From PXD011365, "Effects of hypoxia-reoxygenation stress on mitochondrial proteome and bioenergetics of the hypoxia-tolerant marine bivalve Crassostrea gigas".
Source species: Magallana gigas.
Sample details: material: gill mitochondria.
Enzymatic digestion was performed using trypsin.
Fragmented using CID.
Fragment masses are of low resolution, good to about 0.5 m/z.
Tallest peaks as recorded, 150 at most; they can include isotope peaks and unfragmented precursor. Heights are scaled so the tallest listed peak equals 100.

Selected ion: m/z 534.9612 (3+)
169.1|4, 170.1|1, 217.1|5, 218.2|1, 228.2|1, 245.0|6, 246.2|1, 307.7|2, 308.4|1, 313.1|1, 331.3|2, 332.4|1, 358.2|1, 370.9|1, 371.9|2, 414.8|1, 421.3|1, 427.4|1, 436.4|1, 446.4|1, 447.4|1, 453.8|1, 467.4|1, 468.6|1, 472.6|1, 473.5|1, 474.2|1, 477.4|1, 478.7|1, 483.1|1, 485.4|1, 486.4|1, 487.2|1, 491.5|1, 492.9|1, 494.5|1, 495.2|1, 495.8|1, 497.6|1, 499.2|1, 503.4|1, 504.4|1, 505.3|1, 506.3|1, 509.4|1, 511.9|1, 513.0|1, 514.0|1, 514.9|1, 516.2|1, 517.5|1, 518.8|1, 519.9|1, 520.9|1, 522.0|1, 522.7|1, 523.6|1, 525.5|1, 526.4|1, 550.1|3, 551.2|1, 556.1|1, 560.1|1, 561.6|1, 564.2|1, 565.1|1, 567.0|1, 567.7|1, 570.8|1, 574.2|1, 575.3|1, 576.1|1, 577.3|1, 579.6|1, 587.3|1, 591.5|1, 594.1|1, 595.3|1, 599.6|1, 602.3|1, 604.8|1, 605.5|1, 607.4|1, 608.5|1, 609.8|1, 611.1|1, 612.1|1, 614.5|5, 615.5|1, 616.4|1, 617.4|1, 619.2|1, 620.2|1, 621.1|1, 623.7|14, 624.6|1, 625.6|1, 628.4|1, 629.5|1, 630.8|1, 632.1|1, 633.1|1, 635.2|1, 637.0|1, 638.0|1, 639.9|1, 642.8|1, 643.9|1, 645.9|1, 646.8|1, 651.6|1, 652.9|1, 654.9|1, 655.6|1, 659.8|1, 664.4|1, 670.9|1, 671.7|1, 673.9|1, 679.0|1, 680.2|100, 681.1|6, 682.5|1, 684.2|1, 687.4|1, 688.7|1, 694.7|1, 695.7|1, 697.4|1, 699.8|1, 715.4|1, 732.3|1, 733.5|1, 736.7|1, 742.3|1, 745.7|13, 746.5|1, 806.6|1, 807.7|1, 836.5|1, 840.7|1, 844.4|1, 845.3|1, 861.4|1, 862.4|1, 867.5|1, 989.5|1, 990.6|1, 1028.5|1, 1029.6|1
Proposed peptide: IMLFNLEKPADGVR, firm, 99%
Elemental formula: C72H119N19O20S; Error: +1.1 ppm; Matched intensity: 66%; Bond coverage: 5 of 13; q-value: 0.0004; Neutral mass: 1601.862 Da
Assigned peaks: y6+ = 614.5, y10++ = 550.1, y11++ = 623.7, y12++ = 680.2, y13++ = 745.7, b2+ = 245.0, a2+ = 217.1, y6+ iso1 = 615.5